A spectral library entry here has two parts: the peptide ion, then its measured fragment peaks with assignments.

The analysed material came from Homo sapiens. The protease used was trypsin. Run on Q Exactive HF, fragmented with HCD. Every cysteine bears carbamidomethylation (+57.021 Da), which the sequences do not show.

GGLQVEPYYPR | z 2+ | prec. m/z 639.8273
- 101.071(141) (imm Q)
- 102.055(51) (imm E)
- 120.081(98)
- 129.103(66)
- 136.076(79) (imm Y)
- 171.076(57)
- 175.119(80) (y1)
- 183.113(59)
- 187.144(52)
- 200.140(110) (a3)
- 210.857(53)
- 212.139(44)
- 215.138(43)
- 228.134(249) (b3)
- 242.149(126) (internal LQ)
- 245.161(117)
- 255.145(198) (y2-NH3)
- 256.130(79)
- 272.172(303) (y2)
- 299.208(42)
- 339.166(60) (b4-NH3)
- 341.217(51) (internal LQV)
- 348.178(56) (y5(2+))
- 356.194(101) (b4)
- 369.214(82)
- 410.238(69)
- 424.187(48) (internal PYY)
- 433.741(174)
- 435.233(49) (y3)
- 455.262(43) (b5)
- 517.260(68) (y8-H2O(2+))
- 622.367(78)
- 623.359(76)
- 695.351(1000) (y5)
- 769.423(85)
- 806.384(94) (y6-H2O)
- 824.395(420) (y6)
- 923.464(488) (y7)
- 1034.497(93) (y8-NH3)
- 1051.526(100) (y8)
How sure: 0.99

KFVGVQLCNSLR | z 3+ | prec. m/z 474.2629
- 101.071(395) (imm Q)
- 102.055(91)
- 110.071(311)
- 117.102(332)
- 120.081(358) (imm F)
- 129.102(581)
- 130.086(407)
- 133.043(333) (imm C(cam))
- 147.113(468)
- 173.129(81)
- 175.119(306) (y1)
- 197.128(75)
- 211.108(84)
- 211.136(419)
- 228.134(85) (internal VQ)
- 231.113(99)
- 246.181(254)
- 249.123(113)
- 251.150(89)
- 277.117(307)
- 375.237(450) (b3)
- 402.207(170)
- 421.176(79)
- 432.259(338) (b4)
- 472.255(236) (y4-NH3)
- 489.280(708) (y4)
- 503.337(116)
- 514.262(73)
- 531.330(521) (b5)
- 548.359(100)
- 618.828(81)
- 632.288(109) (y5-NH3)
- 649.307(1000) (y5)
- 652.318(128)
- 659.383(300) (b6)
- 666.347(323)
- 762.391(612) (y6)
- 803.399(282)
- 873.422(115) (y7-NH3)
- 916.482(99)
How sure: 0.99

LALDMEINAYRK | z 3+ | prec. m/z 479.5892
- 102.055(108) (imm E)
- 104.053(301) (imm M)
- 120.081(207)
- 129.102(80) (y1-H2O)
- 147.112(81) (y1)
- 157.134(1000) (a2)
- 171.076(134)
- 175.119(206)
- 183.113(86)
- 185.128(575) (b2)
- 199.180(130)
- 201.123(207) (internal LD-CO)
- 211.112(128)
- 219.080(203) (internal DM-CO)
- 229.118(223) (internal LD)
- 233.095(90) (internal ME-CO)
- 247.076(154) (internal DM)
- 261.091(173) (internal ME)
- 286.140(191)
- 300.155(235) (internal ALD)
- 306.159(175)
- 319.110(198)
- 376.116(170) (internal DME)
- 435.201(117)
- 466.276(117) (y3)
- 489.202(123) (internal LDME)
- 512.760(161) (y8(2+))
- 523.262(139)
- 537.314(189) (y4)
- 564.243(124)
- 570.278(136) (y9(2+))
- 634.336(179) (y5-NH3)
- 636.346(107)
- 651.358(567) (y5)
- 693.286(158)
- 747.402(85)
- 764.440(533) (y6)
- 893.484(422) (y7)
- 1024.526(183) (y8)
- 1139.548(215) (y9)
How sure: 0.99

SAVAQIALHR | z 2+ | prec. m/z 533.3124
- 84.044(201) (imm Q-NH3)
- 84.081(292)
- 86.060(129)
- 86.096(687) (imm L/I)
- 91.057(119)
- 101.071(161) (imm Q)
- 102.055(132)
- 110.071(259) (imm H)
- 120.081(177)
- 129.102(374)
- 131.081(249) (a2)
- 136.076(198)
- 143.118(73) (internal AV-CO)
- 159.077(475) (b2)
- 167.056(416)
- 171.113(119) (internal AV)
- 173.128(65)
- 175.119(529) (y1)
- 200.103(163) (internal AQ)
- 213.123(153)
- 221.084(134)
- 225.042(590)
- 239.095(1000)
- 246.128(254)
- 258.145(478) (b3)
- 295.103(64)
- 299.062(353)
- 312.177(137) (y2)
- 329.181(154) (b4)
- 360.219(69)
- 360.713(63) (y6-NH3(2+))
- 404.743(77) (y7(2+))
- 425.261(187) (y3)
- 496.299(510) (y4)
- 609.383(595) (y5)
- 720.409(131) (y6-NH3)
- 737.444(441) (y6)
- 794.380(261)
- 808.482(826) (y7)
- 907.538(145)
How sure: 0.99

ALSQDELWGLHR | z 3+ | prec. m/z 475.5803
- 102.055(213) (imm E)
- 105.066(243)
- 110.071(151) (imm H)
- 120.081(830)
- 129.102(556)
- 130.086(186)
- 131.082(93)
- 147.113(451)
- 157.134(1000) (a2)
- 159.091(342) (imm W)
- 169.133(154)
- 175.119(396) (y1)
- 184.040(168)
- 185.128(242) (b2)
- 185.165(408)
- 197.128(94)
- 211.188(328)
- 213.087(399)
- 216.097(295)
- 236.641(146)
- 260.197(641)
- 312.176(90) (y2)
- 326.172(193) (y5-NH3(2+))
- 448.219(167)
- 472.279(517)
- 473.276(159)
- 482.285(766) (y4)
- 499.251(222)
- 570.328(126)
- 598.319(276)
- 607.285(159)
- 668.363(665) (y5)
- 736.387(345)
- 737.382(151)
- 753.396(154)
- 781.446(245) (y6)
- 821.416(187)
- 839.423(228)
- 910.491(164) (y7)
- 1025.504(286)
How sure: 0.99